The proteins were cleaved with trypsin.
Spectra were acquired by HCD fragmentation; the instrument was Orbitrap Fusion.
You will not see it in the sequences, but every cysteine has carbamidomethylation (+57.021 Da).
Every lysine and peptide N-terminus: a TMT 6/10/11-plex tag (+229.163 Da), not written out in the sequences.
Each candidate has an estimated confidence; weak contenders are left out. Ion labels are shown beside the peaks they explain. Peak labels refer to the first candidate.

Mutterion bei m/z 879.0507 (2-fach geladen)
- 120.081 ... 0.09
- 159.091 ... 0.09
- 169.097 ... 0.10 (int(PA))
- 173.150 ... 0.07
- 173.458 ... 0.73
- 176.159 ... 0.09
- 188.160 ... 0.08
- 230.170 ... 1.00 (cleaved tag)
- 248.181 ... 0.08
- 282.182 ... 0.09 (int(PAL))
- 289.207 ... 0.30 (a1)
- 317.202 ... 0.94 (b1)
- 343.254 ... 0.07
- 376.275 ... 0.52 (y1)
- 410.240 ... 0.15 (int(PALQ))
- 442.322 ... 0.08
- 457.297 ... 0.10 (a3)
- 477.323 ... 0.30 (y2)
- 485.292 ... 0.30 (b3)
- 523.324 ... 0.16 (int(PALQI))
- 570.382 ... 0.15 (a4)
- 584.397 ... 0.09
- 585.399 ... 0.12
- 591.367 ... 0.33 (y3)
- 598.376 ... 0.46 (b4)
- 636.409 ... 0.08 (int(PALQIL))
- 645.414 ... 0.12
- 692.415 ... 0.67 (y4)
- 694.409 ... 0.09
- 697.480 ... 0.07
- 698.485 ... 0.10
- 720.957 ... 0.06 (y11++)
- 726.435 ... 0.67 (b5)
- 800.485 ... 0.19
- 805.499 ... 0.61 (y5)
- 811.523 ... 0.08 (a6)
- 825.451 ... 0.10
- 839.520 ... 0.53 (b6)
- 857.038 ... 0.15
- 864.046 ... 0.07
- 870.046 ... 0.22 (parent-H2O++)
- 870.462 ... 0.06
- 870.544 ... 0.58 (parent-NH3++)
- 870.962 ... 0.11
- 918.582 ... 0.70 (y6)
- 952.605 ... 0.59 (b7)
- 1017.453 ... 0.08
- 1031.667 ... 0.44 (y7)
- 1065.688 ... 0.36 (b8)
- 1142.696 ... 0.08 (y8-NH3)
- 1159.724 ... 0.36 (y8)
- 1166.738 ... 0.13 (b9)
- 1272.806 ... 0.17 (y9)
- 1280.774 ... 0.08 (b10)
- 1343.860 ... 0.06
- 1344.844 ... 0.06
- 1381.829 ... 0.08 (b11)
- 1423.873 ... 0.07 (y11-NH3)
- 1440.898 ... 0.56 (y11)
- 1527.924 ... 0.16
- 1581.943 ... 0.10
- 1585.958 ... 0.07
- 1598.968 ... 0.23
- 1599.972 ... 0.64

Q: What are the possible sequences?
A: SPALQILLTNTK
Estimated confidence: secure
Also possible: n/a

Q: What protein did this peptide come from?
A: Mevalonate kinase (MVK, Q03426), residues 227 to 238.